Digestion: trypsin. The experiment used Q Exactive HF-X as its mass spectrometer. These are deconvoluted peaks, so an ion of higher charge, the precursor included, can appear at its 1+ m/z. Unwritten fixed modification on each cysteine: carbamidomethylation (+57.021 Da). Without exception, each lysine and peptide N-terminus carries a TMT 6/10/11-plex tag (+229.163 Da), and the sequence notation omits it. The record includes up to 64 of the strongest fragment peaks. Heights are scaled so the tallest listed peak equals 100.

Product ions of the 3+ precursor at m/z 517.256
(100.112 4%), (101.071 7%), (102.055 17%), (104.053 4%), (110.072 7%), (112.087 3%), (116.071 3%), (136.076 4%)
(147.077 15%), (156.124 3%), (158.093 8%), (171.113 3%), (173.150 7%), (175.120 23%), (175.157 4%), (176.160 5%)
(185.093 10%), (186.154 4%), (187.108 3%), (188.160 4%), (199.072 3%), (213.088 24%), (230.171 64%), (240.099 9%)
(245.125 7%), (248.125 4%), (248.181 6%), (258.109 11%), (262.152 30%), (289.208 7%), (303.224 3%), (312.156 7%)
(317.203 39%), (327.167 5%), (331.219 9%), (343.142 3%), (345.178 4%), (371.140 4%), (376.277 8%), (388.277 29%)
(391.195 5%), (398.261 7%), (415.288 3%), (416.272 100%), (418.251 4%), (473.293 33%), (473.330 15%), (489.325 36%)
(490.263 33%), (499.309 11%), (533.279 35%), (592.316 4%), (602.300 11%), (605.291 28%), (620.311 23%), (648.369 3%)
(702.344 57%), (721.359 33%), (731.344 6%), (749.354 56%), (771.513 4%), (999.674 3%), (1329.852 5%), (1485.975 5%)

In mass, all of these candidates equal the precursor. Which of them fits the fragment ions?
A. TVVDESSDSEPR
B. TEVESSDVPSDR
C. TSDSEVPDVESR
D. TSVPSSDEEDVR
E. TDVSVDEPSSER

The answer is C. Matched fragment ions of the b and y series: 2 for A, 2 for B, 11 for C, 3 for D and 3 for E.

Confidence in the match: 99%
Explained peaks: E immonium at 102.055 | R-NH3 immonium at 112.087 | y1-NH3 at 158.093 | y1 at 175.120 | whole tag at 230.171 | y2-NH3 at 245.125 | y2 at 262.152 | a1 at 303.224 | internal-VPD at 312.156 | b1 at 331.219 | y3 at 391.195 | b2 at 418.251 | y4 at 490.263 | b3 at 533.279 | a4 at 592.316 | b4-H2O at 602.300 | y5 at 605.291 | b4 at 620.311 | y6 at 702.344 | a5 at 721.359 | b5-H2O at 731.344 | b5 at 749.354